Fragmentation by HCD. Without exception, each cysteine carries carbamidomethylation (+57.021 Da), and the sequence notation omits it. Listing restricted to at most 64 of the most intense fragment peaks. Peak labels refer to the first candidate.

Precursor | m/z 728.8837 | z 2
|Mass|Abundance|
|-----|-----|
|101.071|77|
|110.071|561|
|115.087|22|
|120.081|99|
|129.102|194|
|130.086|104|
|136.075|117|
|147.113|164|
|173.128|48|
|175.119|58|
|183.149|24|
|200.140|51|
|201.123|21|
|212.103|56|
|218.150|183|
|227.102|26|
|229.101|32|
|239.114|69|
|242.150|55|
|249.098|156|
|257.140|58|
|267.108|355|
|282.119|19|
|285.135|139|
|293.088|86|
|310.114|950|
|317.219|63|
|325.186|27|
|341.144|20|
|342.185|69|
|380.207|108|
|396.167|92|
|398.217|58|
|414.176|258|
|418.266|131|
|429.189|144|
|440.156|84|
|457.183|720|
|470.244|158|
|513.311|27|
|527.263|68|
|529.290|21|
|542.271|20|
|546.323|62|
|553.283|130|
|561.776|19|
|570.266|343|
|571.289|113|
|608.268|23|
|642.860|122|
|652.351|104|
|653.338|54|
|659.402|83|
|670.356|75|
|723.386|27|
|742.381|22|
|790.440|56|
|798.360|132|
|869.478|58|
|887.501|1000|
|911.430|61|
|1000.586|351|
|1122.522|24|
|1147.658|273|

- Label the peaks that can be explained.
  Imm-Q (101.071); Imm-H (110.071); Imm-F (120.081); y1-H2O (129.102); y1-NH3 (130.086); y1 (147.113); y2-H2O (200.140); y2-NH3 (201.123); y2 (218.150); internal-PM (229.101); internal-LQ (242.150); internal-HF-CO (257.140); a2 (282.119); internal-HF (285.135); b2 (310.114); y3 (317.219); internal-LPM (342.185); internal-HFL (398.217); y4 (418.266); a3 (429.189); b3 (457.183); internal-PMLQ (470.244); a4 (542.271); y5 (546.323); b9-H2O++ (561.776); b4 (570.266); internal-PMLQT (571.289); y11++ (642.860); y6 (659.402); internal-PMLQTV (670.356); b6 (798.360); y8 (887.501); y9 (1000.586); y10 (1147.658)

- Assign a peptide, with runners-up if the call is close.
  (carb)-EHFLPMLQTVAK
Match confidence: secure

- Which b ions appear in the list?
  b2, b3, b4 and b6.

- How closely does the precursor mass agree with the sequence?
  The theoretical m/z is 728.8845, which gives an error of -1.1 ppm.

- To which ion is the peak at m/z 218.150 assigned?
  The peak at m/z 218.150 belongs to y2, i.e. the last 2 residues (AK), charge 1+.

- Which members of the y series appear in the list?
  y1, y2, y3, y4, y5, y6, y8, y9, y10 and y11.